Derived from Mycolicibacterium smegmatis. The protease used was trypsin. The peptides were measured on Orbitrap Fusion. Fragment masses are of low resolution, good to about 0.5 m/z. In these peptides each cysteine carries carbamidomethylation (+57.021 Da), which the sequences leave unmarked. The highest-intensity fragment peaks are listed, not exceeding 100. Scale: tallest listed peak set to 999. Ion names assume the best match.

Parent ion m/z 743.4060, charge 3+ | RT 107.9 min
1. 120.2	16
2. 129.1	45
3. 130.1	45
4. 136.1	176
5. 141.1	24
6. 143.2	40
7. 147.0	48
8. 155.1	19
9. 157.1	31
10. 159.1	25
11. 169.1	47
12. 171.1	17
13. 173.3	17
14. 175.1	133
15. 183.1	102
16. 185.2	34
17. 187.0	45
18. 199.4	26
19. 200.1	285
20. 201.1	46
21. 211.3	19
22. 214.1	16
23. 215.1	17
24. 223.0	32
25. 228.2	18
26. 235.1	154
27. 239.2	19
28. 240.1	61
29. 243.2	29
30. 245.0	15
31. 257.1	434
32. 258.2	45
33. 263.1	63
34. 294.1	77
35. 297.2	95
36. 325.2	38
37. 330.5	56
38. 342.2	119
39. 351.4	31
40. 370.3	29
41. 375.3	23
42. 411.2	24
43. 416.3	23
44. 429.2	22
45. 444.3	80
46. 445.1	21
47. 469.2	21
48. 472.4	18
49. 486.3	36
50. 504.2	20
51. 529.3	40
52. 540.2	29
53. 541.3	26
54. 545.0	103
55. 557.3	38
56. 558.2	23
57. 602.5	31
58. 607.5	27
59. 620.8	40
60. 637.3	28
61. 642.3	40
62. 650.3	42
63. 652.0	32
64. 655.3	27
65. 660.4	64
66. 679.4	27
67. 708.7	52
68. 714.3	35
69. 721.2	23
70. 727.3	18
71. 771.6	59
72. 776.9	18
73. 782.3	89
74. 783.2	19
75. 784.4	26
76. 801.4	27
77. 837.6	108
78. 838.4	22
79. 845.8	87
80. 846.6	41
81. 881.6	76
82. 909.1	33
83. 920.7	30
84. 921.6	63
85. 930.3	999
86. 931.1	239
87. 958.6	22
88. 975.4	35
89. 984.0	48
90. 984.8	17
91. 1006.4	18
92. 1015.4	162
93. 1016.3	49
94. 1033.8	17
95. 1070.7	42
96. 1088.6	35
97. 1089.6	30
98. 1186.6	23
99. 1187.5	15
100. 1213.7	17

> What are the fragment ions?
175.1 is y1, 183.1 is b2-NH3, 200.1 is b2, 240.1 is b3-NH3, 257.1 is b3, 342.2 is a4, 370.3 is b4, 529.3 is y4-H2O, 545.0 is y9++, 602.5 is y10++, 660.4 is y5, 782.3 is y13++, 845.8 is y14++, 881.6 is y15++, 930.3 is y16++, 975.4 is y8, 1015.4 is y18++, 1088.6 is y9, 1089.6 is y9 isotope

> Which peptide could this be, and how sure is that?
* AQGIPAQFLVDILSDLRTDR | 99%

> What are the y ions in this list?
y1, y5, y8, y9, y10, y13, y14, y15, y16 and y18.

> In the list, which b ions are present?
b2, b3 and b4.

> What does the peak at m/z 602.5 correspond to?
Identity of m/z 602.5: y10++ - the last 10 residues (DILSDLRTDR), charge 2+.